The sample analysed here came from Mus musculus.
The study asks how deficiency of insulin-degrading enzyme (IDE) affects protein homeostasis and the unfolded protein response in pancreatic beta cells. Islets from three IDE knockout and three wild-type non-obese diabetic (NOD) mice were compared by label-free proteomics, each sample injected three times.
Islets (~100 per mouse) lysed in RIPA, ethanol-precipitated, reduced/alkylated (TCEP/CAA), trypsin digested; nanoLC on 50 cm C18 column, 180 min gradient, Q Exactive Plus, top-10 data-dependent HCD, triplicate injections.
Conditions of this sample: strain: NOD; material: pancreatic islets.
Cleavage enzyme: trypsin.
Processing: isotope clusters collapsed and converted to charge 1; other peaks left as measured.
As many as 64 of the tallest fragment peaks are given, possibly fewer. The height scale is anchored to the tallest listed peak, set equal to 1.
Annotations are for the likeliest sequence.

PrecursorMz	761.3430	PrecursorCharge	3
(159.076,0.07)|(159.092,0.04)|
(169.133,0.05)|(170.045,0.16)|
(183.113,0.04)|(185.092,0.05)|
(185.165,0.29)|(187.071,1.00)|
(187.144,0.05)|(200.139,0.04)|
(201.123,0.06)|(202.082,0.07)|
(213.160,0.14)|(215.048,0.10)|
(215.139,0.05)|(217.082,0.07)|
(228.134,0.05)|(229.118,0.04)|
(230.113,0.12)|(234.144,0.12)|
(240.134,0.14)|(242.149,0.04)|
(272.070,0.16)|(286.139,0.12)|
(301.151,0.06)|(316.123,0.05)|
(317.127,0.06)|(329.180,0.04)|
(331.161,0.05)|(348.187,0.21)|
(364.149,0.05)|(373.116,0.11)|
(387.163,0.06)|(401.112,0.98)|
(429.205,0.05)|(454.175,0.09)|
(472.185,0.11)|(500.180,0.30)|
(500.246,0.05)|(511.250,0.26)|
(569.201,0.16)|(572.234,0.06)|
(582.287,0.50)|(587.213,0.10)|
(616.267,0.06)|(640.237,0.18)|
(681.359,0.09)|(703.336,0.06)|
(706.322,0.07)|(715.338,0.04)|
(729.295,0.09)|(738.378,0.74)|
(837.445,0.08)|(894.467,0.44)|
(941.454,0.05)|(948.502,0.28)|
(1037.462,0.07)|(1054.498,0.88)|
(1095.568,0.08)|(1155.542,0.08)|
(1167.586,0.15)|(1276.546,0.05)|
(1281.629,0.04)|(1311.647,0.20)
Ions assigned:
ion	m/z
y2	234.144
y3	348.187
y4	511.250
y5	582.287
y6	681.359
y7	738.378
y8	837.445
y9	894.467
y10	1054.498
y11	1167.586
y12	1281.629
y19++	941.454
b2	215.048
b3	272.070
b4	401.112
b5	500.180
b6	587.213
y3-NH3	331.161
y10-NH3	1037.462
b6-H2O	569.201
b7-H2O	640.237
a4	373.116
a5	472.185
internal SA	159.076
internal GE	187.071
internal NI-CO	200.139
internal EV-CO	201.123
internal SN	202.082
internal NI	228.134
internal EV	229.118
internal SAA	230.113
internal GEV	286.139
internal SAAA	301.151
internal SNN	316.123
internal C[Carbamidomethyl]GV	317.127
internal VSAA	329.180
internal ASNN	387.163
Sequence: C[Pyro-carbamidomethyl]AGEVSAAASNNIC[Carbamidomethyl]GVGVAYNSK [75%]